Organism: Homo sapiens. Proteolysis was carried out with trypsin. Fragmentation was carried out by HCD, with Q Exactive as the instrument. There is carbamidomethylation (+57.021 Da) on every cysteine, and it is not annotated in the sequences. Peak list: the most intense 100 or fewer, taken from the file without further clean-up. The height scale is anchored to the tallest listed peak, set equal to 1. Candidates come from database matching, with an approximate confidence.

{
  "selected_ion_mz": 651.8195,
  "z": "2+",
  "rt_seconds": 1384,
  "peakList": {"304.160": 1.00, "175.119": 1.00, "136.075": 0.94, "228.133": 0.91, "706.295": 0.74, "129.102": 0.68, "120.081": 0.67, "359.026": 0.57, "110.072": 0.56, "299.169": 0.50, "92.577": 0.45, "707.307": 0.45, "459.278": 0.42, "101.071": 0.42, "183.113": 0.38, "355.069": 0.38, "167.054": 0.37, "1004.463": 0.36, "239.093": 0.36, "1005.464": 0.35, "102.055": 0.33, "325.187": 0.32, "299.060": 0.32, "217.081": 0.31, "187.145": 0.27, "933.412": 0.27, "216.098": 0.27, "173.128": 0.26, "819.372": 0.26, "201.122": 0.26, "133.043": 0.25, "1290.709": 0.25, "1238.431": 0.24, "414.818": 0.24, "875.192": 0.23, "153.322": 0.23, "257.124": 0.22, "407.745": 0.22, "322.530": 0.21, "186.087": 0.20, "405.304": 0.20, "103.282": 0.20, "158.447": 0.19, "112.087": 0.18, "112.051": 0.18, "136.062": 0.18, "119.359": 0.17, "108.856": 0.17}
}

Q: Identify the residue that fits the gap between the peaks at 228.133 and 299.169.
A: The gap equals 71.036 and corresponds to alanine (A), which has a residue mass of 71.037.

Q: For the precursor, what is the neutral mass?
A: 1301.624 Da, the result of (m/z minus 1.00728) times 2.

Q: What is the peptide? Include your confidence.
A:
  INAANIATDDER [99%]

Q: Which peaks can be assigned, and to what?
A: 102.055 Imm-E; 112.087 Imm-R-NH3; 175.119 y1; 228.133 b2; 257.124 int(NAA); 299.169 b3; 304.160 y2; 706.295 y6; 819.372 y7; 933.412 y8; 1004.463 y9; 1005.464 y9 M+1

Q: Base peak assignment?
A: The peak at m/z 304.160 is the ion y2, which here means the last 2 residues (ER), charge 1+.

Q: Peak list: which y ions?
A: y1, y2, y6, y7, y8 and y9.

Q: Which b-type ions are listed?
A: b2 and b3.